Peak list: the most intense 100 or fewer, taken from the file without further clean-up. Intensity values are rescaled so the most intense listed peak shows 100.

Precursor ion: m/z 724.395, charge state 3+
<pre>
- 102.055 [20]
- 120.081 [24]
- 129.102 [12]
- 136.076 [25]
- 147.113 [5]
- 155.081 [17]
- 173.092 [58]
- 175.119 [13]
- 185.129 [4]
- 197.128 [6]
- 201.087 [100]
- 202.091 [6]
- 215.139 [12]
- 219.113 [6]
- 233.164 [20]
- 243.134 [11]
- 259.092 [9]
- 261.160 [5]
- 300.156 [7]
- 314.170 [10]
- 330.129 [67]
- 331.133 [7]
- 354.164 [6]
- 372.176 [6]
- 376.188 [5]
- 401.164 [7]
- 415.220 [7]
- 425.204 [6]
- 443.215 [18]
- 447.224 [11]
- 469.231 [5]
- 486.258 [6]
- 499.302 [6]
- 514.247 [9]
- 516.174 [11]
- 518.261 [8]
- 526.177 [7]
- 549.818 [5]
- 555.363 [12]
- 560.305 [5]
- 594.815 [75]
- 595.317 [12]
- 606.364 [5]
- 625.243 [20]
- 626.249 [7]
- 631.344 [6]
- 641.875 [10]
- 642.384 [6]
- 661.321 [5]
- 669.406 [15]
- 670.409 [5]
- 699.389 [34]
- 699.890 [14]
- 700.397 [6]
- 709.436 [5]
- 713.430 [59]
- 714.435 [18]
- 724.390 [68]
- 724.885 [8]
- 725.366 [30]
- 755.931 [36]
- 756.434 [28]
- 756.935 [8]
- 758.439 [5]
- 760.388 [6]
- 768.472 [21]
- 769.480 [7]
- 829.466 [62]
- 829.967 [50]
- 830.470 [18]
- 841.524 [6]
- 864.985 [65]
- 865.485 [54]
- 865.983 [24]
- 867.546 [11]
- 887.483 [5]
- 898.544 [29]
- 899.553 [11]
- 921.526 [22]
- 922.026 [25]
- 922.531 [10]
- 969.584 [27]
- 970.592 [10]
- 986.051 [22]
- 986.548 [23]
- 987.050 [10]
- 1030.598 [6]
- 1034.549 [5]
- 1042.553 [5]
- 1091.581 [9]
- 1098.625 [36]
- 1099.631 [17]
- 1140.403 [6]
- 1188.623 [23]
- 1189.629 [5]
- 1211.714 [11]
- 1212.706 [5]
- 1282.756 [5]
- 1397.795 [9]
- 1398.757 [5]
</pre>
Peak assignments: y1 = 175.119; y6 = 713.430; y7 = 841.524; y8 = 898.544; y9 = 969.584; y10 = 1098.625; y10++ = 549.818; y11 = 1211.714; y11++ = 606.364; y12 = 1282.756; y12++ = 641.875; y13++ = 699.389; y14++ = 755.931; y15++ = 829.466; y16++ = 864.985; y17++ = 921.526; y18++ = 986.051; b2 = 201.087; b3 = 330.129; b4 = 443.215; b5 = 514.247; b6 = 661.321; b4-H2O = 425.204; a2 = 173.092; a4 = 415.220; a5 = 486.258; p+++ = 724.390; int. LA = 185.129; int. IT-H2O = 197.128; int. IT = 215.139; int. AF = 219.113; int. FL-CO = 233.164; int. EL = 243.134; int. EE = 259.092; int. FL = 261.160; int. LDA = 300.156; int. ELA = 314.170; int. EEL-H2O = 354.164; int. EEL = 372.176; int. FLD = 376.188; int. AFLD = 447.224; E immonium = 102.055; F immonium = 120.081; b2 isotope = 202.091; b3 isotope = 331.133; y13++ isotope = 699.890; y13++ 2nd isotope = 700.397; y6 isotope = 714.435; y14++ isotope = 756.434; y14++ 2nd isotope = 756.935; y15++ isotope = 829.967; y15++ 2nd isotope = 830.470; y16++ isotope = 865.485; y16++ 2nd isotope = 865.983; y8 isotope = 899.553; y17++ isotope = 922.026; y17++ 2nd isotope = 922.531; y9 isotope = 970.592; y18++ isotope = 986.548; y18++ 2nd isotope = 987.050; y10 isotope = 1099.631
Top hit: AEELAFLDAIEAGKPITQVR
Assignment confidence: tentative, 50%
Other contenders: AEELAFLDALEAGKPITQVR (tentative, 50%)
Probably mixed in: M[+15.9949]C[+57.0215]FAVPC[+57.0215]EEYVVNPVLAR (3+), giving b4 = 526.177; y5 = 555.363; b5 = 625.243; y6 = 669.406; y7 = 768.472; y8 = 867.546; y9 = 1030.598

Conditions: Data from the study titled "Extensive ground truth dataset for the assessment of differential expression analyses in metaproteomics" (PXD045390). The proteins were cleaved with trypsin. Peptides were fragmented with HCD and the spectra were recorded on Orbitrap Exploris 480.